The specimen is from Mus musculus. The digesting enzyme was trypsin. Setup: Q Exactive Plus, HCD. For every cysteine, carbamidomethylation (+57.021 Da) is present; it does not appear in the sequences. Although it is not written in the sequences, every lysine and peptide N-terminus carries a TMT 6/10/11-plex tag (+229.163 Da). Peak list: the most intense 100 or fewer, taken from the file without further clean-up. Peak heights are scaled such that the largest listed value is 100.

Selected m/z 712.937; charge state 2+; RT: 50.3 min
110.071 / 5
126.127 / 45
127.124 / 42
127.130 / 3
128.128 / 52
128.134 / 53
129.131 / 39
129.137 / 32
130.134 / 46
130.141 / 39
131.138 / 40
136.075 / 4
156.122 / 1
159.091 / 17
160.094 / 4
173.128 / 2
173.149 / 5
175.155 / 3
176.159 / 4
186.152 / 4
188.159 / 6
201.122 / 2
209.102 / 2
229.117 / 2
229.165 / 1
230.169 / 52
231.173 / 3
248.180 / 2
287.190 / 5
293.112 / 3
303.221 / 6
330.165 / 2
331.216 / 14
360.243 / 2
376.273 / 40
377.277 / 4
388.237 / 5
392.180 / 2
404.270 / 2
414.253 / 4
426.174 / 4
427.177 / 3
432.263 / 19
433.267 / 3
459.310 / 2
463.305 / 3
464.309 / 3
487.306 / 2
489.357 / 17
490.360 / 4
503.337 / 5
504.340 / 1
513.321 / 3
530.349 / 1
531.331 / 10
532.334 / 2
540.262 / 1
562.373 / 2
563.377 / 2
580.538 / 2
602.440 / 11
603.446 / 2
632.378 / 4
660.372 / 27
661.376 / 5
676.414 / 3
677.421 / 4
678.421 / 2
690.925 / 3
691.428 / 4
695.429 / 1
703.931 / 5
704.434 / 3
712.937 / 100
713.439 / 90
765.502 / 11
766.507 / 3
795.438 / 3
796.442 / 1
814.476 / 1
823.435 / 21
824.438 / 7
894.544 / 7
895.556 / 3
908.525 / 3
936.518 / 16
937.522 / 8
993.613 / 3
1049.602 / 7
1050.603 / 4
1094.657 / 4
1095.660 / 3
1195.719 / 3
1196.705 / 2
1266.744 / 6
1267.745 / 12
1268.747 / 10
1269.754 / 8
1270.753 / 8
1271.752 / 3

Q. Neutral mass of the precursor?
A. Computed: 1423.859 Da. Method: (m/z − 1.00728) × 2.

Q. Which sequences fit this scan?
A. TTVEYLIK (prob. 99%)

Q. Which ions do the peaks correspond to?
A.
m/z 712.937: prec^2+
m/z 713.439: prec^2+ M+1
m/z 128.134: tag reporter
m/z 128.128: tag reporter
m/z 230.169: intact tag
m/z 130.134: tag reporter
m/z 126.127: tag reporter
m/z 127.124: tag reporter
m/z 376.273: y1
m/z 131.138: tag reporter
m/z 130.141: tag reporter
m/z 129.131: tag reporter
m/z 129.137: tag reporter
m/z 660.372: b4
m/z 823.435: b5
m/z 432.263: b2
m/z 489.357: y2
m/z 936.518: b6
m/z 331.216: b1
m/z 765.502: y4
m/z 602.440: y3
m/z 531.331: b3
m/z 937.522: b6 M+1
m/z 824.438: b5 M+1
m/z 1049.602: b7
m/z 894.544: y5
m/z 303.221: a1
m/z 503.337: a3
m/z 661.376: b4 M+1
m/z 703.931: prec-H2O^2+
m/z 414.253: b2-H2O
m/z 1094.657: y7
m/z 377.277: y1 M+1
m/z 632.378: a4
m/z 136.075: imm Y
m/z 1050.603: b7 M+1
m/z 490.360: y2 M+1
m/z 993.613: y6
m/z 231.173: intact tag M+1
m/z 908.525: a6
m/z 795.438: a5
m/z 766.507: y4 M+1
m/z 1095.660: y7 M+1
m/z 127.130: tag reporter
m/z 704.434: prec-H2O^2+ M+1
m/z 433.267: b2 M+1
m/z 513.321: b3-H2O
m/z 293.112: internal EY
m/z 603.446: y3 M+1
m/z 404.270: a2
m/z 532.334: b3 M+1
m/z 392.180: internal VEY
m/z 330.165: internal TVE
m/z 201.122: internal TV
m/z 229.117: internal VE
m/z 173.128: internal TV-CO
m/z 504.340: a3 M+1
m/z 796.442: a5 M+1

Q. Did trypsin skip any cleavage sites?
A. Missed sites: 0.

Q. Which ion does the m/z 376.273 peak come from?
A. m/z 376.273 is labelled y1, which refers to the last residue (K), charge 1+.

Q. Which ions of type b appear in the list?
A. b1, b2, b3, b4, b5, b6 and b7.

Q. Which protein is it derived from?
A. Acetyl-CoA carboxylase 1 (Acaca, Q5SWU9), residues 588 to 595.